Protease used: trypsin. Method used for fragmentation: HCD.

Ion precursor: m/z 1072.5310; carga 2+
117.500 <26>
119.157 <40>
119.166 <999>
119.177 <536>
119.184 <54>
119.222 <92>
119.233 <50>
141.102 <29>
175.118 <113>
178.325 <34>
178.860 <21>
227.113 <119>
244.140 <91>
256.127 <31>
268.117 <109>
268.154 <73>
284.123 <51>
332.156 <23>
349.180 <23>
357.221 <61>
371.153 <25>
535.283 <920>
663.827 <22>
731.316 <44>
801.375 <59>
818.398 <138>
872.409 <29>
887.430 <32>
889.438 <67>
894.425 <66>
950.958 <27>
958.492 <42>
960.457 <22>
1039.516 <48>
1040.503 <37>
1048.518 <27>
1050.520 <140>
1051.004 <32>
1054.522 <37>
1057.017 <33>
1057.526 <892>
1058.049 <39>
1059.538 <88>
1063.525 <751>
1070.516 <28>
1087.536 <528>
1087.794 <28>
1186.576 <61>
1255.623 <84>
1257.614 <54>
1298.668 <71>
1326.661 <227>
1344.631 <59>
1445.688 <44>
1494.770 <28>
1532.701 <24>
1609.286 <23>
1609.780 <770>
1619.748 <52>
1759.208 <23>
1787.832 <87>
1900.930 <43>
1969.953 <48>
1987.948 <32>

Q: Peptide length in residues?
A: Length: 22 residues.

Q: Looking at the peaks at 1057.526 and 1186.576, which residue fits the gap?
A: It works out to 129.050, which fits glutamate (E) (residue mass 129.043).

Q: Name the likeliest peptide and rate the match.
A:
  SRLPASSTSAEPAAPADSVSSR (high)

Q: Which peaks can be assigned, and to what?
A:
y1 175.118
b2-NH3 227.113
b2 244.140
int PAS 256.127
int PAD 284.123
y3-NH3 332.156
y3 349.180
b3 357.221
int PADS 371.153
y5 535.283
b14++ 663.827
y8-NH3 801.375
y8 818.398
y9-NH3 872.409
y9 889.438
y19++ 894.425
y20++ 950.958
b10 958.492
y10 960.457
y11-H2O 1039.516
y11-NH3 1040.503
y11 1057.526
a11 1059.538
p-H2O++ 1063.525
b11-NH3 1070.516
b11 1087.536
y12 1186.576
b13 1255.623
y13 1257.614
a14 1298.668
b14 1326.661
y14 1344.631
y15 1445.688
b16 1494.770
y16 1532.701
b17 1609.780
y17 1619.748
y19 1787.832
y20 1900.930
b21 1969.953

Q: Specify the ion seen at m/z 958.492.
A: m/z 958.492 is b10: the first 10 residues (SRLPASSTSA), charge 1+.

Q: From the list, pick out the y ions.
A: y1, y3, y5, y8, y9, y10, y11, y12, y13, y14, y15, y16, y17, y19 and y20.

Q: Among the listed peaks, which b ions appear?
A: b2, b3, b10, b11, b13, b14, b16, b17 and b21.

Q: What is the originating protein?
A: BY PROTMAP: gi|472581914|gb|EMS19622.1| tetratricopeptide repeat containing protein [Rhodosporidium toruloides NP11] gi|647394959|emb|CDR36195.1| RHTO0S01e16336g1_1 [Rhodosporidium toruloides] (FGENESH: predicted gene_1.747, A0A0K3CCJ5, Rhodotorula toruloides), residues 206 to 227.